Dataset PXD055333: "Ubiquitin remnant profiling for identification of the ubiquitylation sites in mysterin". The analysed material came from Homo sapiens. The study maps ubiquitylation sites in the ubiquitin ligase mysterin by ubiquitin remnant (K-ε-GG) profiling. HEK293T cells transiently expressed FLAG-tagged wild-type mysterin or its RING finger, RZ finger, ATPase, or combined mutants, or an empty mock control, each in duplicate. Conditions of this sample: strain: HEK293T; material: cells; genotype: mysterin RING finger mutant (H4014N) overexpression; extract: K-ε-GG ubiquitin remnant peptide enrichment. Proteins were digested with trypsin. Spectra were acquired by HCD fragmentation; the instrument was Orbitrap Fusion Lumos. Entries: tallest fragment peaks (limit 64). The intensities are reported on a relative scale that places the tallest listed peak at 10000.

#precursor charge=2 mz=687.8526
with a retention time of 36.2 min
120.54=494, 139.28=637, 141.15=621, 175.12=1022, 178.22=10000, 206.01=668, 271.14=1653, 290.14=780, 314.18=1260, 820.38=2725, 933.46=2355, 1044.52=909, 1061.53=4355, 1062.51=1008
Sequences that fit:
1) AK[GG]QLSSVQEDR	99%
Modified residues: a diglycine remnant of ubiquitin on K2 | Theoretical neutral mass: 1373.6899 Da | Precursor error: +0.5 ppm | Explained intensity: 44% | Cleavages seen: 5 of 10 | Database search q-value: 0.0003 | Protein: Condensin-2 complex subunit H2 (NCAPH2, Q6IBW4) | Location: 91-101 | Protein's organism: Homo sapiens | Neutral mass: 1373.691 Da | Order taken from the database: A1-K2, S5-E9
Interpreted peaks:
- 175.12: y1
- 290.14: y2
- 314.18: b2
- 820.38: y7
- 933.46: y8
- 1061.53: y9